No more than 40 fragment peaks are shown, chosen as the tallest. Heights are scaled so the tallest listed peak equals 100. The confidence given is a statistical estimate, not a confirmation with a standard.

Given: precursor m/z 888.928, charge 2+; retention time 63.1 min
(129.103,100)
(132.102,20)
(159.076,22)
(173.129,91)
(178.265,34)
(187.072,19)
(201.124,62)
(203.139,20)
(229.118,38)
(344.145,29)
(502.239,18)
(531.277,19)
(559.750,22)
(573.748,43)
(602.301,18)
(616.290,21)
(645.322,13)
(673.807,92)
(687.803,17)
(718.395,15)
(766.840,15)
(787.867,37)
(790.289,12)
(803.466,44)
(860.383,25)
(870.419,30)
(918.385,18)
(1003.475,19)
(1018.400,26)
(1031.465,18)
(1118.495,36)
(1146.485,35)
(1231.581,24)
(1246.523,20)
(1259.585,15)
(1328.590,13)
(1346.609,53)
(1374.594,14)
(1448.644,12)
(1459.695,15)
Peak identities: {"132.102": "y1", "159.076": "internal DA-CO", "173.129": "a2", "187.072": "internal DA", "201.124": "b2", "203.139": "y2", "229.118": "internal DI", "344.145": "internal DDI", "502.239": "b9 2+", "531.277": "b5", "559.750": "b10 2+", "616.290": "b11 2+", "645.322": "b6", "673.807": "b12 2+", "787.867": "b14 2+", "1003.475": "b9", "1118.495": "b10", "1231.581": "b11", "1328.590": "b12-H2O", "1346.609": "b12", "1448.644": "y13", "1459.695": "b13"}
Suggested sequence: TVKSDNKDDDIDIDAI
Certainty: 99%
Formula: C73H121N19O32
Calculated monoisotopic mass: 1775.8425 Da
Residues the ladder does not order: T1-V2, S4-D5, K7-D9

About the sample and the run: The biological material was derived from Homo sapiens. Experimental condition: clinical group: acute myeloid leukemia; extract: HLA-bound peptides (immunoprecipitation). Digestion: none; peptides measured without protease treatment. How were the ions fragmented? By HCD.